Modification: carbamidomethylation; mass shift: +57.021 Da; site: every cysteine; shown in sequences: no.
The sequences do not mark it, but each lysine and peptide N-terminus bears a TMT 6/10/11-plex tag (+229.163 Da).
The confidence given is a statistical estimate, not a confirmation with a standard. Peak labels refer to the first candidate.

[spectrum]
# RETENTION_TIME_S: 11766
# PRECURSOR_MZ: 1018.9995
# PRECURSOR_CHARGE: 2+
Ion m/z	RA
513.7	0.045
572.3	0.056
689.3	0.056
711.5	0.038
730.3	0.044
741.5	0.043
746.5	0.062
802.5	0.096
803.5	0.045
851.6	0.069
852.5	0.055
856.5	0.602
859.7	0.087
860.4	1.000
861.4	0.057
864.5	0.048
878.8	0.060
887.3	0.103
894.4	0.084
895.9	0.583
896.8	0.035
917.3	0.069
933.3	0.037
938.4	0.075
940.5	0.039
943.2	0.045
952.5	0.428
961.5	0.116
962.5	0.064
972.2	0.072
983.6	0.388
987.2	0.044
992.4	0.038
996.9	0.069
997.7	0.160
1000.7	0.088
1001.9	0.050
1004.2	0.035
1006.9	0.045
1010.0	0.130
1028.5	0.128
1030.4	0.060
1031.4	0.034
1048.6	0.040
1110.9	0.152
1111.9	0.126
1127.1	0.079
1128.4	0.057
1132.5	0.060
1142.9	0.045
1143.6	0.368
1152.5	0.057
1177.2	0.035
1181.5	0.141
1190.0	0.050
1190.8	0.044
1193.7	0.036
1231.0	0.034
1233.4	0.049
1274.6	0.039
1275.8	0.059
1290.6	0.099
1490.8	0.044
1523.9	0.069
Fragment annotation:
- y7-NH3, 730.3
- b4, 741.5
- b5, 856.5
- b13^2+, 860.4
- y8, 894.4
- b14^2+, 895.9
- b15^2+, 952.5
- y9-NH3, 992.4
- a7, 1000.7
- parent-H2O^2+, 1010.0
- b7, 1028.5
- b8, 1143.6
- y11, 1181.5
- b9, 1290.6
- b11, 1490.8
Top candidate: RLLEDGDDFSLNDALD
Confidence in the match: 0.99
Also possible: none in contention
Chemical formula: C84[13C]4H138N21[15N]O33 | Theoretical neutral mass: 2035.9901 Da | Precursor mass error: -2.8 ppm | Protein match: Keratin, type I cytoskeletal 18 (Krt18, Q5BJY9) | Species: Rattus norvegicus | Specificity: one end was not made by the enzyme | Stretches of unproven order: R1-E4, G6-D7, S10-L11, N12-D13

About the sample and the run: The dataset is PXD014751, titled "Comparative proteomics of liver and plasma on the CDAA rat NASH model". Material from Rattus norvegicus was analysed. Conditions of this sample: strain: Han Wistar (RjHan:WI); time: 12 weeks on diet; diet: CDAA and CSAA animals mixed in one TMT plex. Digested with trypsin. For these measurements the instrument was Orbitrap Fusion Lumos and fragmentation was done by CID. The fragment scans are low resolution (about ±0.5 m/z).